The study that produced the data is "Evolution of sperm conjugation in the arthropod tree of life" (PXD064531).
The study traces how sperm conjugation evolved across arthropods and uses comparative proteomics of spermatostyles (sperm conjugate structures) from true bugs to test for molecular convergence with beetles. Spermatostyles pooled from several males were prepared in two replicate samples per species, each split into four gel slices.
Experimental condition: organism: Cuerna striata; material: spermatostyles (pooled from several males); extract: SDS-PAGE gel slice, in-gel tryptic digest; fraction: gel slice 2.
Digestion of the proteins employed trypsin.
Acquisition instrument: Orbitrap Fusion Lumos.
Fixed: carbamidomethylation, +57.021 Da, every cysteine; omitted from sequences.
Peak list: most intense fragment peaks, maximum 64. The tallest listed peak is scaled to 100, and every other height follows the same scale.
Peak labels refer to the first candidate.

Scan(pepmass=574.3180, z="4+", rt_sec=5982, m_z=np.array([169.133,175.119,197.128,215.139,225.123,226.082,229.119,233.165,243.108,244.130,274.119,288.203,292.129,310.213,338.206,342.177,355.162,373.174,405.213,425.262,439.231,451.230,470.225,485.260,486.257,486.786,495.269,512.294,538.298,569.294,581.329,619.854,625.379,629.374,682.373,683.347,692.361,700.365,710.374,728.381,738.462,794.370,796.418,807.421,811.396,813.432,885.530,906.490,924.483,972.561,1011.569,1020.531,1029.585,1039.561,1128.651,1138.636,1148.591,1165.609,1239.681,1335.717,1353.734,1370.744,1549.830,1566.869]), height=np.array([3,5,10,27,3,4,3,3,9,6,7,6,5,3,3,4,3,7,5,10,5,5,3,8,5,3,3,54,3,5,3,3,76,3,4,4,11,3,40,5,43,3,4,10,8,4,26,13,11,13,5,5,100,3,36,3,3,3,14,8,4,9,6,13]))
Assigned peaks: no ion series assigned
Proposed peptide: no reliable match
Observed mass: 2293.243 Da